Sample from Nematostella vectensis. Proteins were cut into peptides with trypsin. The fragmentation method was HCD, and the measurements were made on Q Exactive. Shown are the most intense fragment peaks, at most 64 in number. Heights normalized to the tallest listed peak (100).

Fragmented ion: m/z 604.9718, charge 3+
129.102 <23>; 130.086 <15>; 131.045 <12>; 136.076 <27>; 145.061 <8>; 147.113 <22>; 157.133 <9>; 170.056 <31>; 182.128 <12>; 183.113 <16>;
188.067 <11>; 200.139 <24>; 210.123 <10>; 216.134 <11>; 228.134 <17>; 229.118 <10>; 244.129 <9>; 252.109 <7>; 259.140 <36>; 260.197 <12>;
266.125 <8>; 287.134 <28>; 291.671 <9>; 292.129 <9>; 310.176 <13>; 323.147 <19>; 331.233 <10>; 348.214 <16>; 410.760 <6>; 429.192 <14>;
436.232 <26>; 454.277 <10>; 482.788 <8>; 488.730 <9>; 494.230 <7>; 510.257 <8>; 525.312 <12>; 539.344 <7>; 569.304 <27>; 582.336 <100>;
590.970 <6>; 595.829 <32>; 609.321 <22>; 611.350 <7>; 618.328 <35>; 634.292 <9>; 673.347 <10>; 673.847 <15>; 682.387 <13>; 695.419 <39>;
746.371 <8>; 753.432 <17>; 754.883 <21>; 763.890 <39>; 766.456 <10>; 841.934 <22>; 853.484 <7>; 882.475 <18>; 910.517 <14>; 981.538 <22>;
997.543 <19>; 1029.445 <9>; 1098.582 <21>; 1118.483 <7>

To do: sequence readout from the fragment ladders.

Neutral mass 1811.894 Da (precursor m/z 604.9718, 3+).

y series (read from the C-terminus; start 19.018, water plus a proton):
y1 147.113: +128.095 = K
y2 260.197: +113.084 = L/I
y3 331.233: +71.036 = A
y5 525.312: +194.079 = a gap that fits G + H (order open)
y6 582.336: +57.024 = G
y7 695.419: +113.083 = L/I
y8 766.456: +71.037 = A
y9 853.484: +87.028 = S
y10 910.517: +57.033 = G
y11 997.543: +87.026 = S
y12 1098.582: +101.039 = T
What remains between the final y ion and the whole peptide (MH+)? 714.32 = unidentified residues

For the b series, read from the N-terminus and start from a proton (1.007):
b1 131.045: +130.038 = S with the terminal +43.01
b2 188.067: +57.022 = G
b3 287.134: +99.067 = V
b 1118.483: +831.349 = unidentified residues

Given the precursor mass, the b ion at 287.134 and the y ion at 1098.582 break bonds that are 428.19 apart: unidentified residues

Sequence with mass gaps: (carb)-SGV<gap 428.19>TSGSALG<gap 194.079>ALK. Read L as L or I.

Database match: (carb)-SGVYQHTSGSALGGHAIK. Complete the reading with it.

428.19 Da is YQH, whose residues add up to 428.181.
194.079 Da is GH, whose residues add up to 194.080.
The peptide's calculated mass is 1811.891 Da.

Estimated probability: 90%
Peaks accounted for: 147.113 = y1 | 260.197 = y2 | 331.233 = y3 | 525.312 = y5 | 582.336 = y6 | 291.671 = y6++ | 695.419 = y7 | 348.214 = y7++ | 766.456 = y8 | 853.484 = y9 | 910.517 = y10 | 997.543 = y11 | 1098.582 = y12 | 618.328 = y13++ | 763.890 = y15++ | 841.934 = y17++ | 131.045 = b1 | 188.067 = b2 | 287.134 = b3 | 1118.483 = b11 | 129.102 = y1-H2O | 130.086 = y1-NH3 | 609.321 = y13-H2O++ | 673.347 = y14-H2O++ | 673.847 = y14-NH3++ | 754.883 = y15-H2O++ | 170.056 = b2-H2O | 1029.445 = b10-H2O | 259.140 = a3 | 145.061 = SG internal | 228.134 = LGG internal | 252.109 = GGH internal | 266.125 = QH internal | 292.129 = YQ internal | 323.147 = GGHA internal | 136.076 = imm(Y)